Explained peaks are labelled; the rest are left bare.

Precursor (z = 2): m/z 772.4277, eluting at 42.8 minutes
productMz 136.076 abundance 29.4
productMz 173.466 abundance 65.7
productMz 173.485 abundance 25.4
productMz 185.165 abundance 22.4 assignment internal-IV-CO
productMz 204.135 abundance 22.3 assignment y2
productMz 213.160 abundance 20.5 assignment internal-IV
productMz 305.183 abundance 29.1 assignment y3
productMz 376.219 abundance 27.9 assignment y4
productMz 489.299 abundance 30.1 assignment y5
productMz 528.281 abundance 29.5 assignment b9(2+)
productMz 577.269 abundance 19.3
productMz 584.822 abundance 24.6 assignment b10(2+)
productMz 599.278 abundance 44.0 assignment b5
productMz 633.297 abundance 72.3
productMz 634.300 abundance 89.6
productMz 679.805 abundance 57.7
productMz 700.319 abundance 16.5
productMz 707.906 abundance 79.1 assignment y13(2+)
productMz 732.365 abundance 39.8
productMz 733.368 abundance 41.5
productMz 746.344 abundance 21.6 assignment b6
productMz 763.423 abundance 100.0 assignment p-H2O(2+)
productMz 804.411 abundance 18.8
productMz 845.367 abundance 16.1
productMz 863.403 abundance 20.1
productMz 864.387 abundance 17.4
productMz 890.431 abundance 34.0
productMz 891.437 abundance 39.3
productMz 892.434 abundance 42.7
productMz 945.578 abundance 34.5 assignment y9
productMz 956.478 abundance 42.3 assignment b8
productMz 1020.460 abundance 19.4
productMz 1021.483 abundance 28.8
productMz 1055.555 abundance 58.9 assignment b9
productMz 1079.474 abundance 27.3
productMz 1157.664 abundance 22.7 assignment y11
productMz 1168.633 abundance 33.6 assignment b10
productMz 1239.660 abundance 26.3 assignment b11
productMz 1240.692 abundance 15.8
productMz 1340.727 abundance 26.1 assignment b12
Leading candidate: ETRPDFPIVLATGK (confidence 99%)
Precursor error: +0.2 ppm
Backbone bonds with an ion: 9 of 13
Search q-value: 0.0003
Taxon: Schizosaccharomyces japonicus

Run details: Source species: Schizosaccharomyces japonicus. Recorded for this sample: material: vegetative cells; genotype: Pab2-TurboID fusion; treatment: bait: Pab2-TurboID proximity labeling; extract: streptavidin enrichment of biotinylated proteins. The proteins had been digested by trypsin. These are HCD spectra acquired on Orbitrap Fusion.